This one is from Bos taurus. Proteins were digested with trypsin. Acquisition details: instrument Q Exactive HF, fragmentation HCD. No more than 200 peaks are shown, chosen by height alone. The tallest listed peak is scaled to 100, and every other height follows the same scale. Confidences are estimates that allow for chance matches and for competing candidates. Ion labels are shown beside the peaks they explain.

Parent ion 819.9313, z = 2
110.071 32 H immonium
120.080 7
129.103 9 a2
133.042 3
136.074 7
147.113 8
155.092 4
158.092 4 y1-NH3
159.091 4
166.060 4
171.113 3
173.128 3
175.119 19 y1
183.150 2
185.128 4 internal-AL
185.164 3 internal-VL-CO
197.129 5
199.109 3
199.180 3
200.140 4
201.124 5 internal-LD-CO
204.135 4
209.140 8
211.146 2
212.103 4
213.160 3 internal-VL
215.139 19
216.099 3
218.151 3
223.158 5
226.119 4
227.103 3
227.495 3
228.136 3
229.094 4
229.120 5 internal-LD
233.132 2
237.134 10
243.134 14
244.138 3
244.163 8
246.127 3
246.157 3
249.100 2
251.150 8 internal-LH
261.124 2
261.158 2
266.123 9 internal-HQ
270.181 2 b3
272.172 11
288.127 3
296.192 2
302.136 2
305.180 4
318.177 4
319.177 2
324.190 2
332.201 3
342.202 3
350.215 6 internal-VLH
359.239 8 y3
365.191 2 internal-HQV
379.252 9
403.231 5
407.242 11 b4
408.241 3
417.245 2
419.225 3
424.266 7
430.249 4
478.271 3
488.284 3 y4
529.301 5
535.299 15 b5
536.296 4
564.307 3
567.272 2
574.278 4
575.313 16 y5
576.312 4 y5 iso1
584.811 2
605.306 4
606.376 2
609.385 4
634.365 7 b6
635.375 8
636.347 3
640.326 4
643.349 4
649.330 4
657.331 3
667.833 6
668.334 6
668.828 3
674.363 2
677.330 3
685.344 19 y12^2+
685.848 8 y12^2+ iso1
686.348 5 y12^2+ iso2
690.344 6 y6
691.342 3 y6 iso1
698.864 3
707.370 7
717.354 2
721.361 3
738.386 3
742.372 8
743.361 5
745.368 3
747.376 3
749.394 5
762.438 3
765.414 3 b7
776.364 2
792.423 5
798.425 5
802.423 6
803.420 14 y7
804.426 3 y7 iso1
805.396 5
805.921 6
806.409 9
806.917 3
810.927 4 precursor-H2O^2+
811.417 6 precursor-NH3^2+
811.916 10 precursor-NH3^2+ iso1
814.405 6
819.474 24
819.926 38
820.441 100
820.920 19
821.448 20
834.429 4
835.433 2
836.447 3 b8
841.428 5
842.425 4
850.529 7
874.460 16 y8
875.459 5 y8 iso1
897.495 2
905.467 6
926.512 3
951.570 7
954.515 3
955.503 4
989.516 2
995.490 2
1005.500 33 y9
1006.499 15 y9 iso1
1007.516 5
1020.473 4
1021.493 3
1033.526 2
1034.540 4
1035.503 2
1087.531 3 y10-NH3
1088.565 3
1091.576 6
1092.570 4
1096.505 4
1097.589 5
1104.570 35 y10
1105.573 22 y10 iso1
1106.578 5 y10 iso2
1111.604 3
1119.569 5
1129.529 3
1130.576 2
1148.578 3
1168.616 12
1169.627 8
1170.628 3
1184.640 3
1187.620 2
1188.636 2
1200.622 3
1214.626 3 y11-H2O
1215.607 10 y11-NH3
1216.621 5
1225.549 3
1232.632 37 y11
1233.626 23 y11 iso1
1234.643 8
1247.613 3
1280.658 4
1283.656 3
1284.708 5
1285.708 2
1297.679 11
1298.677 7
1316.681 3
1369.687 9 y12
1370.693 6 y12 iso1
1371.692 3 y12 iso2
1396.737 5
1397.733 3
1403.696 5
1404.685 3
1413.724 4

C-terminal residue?
Arginine (R).

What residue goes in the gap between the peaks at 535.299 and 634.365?
The difference is 99.066, which corresponds to valine (V), residue mass 99.068.

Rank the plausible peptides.
#1 GVLHQVMALDSEALR	very high

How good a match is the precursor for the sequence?
Expected m/z 819.9352; deviation -4.8 ppm.

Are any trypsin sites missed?
No missed sites.

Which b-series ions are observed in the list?
b3, b4, b5, b6, b7 and b8.

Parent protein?
DnaJ homolog subfamily C member 11 (DNAJC11, Q2NL21), residues 533 to 547.